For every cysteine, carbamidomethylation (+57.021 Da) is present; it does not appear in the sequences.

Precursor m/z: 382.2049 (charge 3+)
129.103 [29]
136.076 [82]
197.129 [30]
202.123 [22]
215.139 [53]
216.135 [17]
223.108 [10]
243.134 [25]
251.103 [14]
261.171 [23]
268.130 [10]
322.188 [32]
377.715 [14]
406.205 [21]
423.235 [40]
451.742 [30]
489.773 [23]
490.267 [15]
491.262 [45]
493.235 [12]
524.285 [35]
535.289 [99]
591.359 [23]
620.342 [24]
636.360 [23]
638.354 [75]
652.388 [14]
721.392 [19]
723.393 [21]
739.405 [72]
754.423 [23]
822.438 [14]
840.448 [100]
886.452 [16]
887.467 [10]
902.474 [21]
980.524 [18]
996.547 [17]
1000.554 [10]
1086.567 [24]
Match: EIYSKTTRF
Confidence: 99%
Runners-up: -
Theoretical neutral mass: 1143.5924 Da; Mass error: +0.4 ppm; Share of listed intensity explained: 65%; Bonds covered: 7 of 8; From protein: Replication factor C subunit 2 (RFC2, P35250)
Annotation: 322.188 (y2), 423.235 (y3), 524.285 (y4), 652.388 (y5), 739.405 (y6), 902.474 (y7), 451.742 (y7(2+)), 636.360 (z5), 723.393 (z6), 886.452 (z7), 243.134 (b2), 493.235 (b4), 490.267 (b8(2+)), 638.354 (c5), 840.448 (c7), 996.547 (c8), 406.205 (y3-NH3), 721.392 (y6-H2O), 887.467 (z7+H), 1000.554 (z8+H), 215.139 (a2), 216.135 (SK internal), 223.108 (YS-CO internal), 251.103 (YS internal), 136.076 (immonium Y)

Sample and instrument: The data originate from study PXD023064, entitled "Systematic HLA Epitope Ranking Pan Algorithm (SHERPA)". The material is from Homo sapiens. Was there a digestion step? No, the peptides were measured without protease treatment. Note that the data were acquired on Orbitrap Fusion Lumos with EThcD fragmentation.